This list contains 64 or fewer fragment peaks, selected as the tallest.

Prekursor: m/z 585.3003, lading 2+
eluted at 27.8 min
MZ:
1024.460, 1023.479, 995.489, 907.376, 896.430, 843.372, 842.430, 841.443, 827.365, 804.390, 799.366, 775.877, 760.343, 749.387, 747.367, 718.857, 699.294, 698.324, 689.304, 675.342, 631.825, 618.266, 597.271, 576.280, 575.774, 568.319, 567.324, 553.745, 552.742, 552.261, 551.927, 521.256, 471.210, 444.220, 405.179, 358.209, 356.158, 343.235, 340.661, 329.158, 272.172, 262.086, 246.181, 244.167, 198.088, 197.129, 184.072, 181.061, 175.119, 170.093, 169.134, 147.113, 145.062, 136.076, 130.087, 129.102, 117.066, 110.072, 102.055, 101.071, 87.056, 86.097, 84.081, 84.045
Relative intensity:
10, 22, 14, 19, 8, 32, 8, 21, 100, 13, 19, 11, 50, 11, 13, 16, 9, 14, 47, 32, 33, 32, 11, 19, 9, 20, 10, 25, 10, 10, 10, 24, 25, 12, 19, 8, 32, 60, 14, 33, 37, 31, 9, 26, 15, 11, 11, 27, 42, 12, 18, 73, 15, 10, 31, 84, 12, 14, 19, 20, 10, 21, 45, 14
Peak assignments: 84.045 imm E-H2O, 84.081 imm K-NH3, 87.056 imm N, 102.055 imm E, 129.102 y1-H2O, 130.087 y1-NH3, 147.113 y1, 246.181 y2, 329.158 b2, 340.661 b6-H2O^2, 343.235 y3, 405.179 b7-H2O^2, 597.271 b5, 698.324 b6, 799.366 a7, 827.365 b7, 841.443 y8, 995.489 a9, 1023.479 b9
Match: [+57.0215]-RDPGNTEPVK (moderate, 70%)

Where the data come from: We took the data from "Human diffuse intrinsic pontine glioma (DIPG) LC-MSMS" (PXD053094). This one is from Homo sapiens. Experimental condition: material: anti-Flag immunoprecipitate from whole-cell lysate; extract: Flag affinity pull-down, SDS-PAGE gel bands. For digestion, trypsin was used. MS2 spectra: HCD, acquired on Q Exactive HF.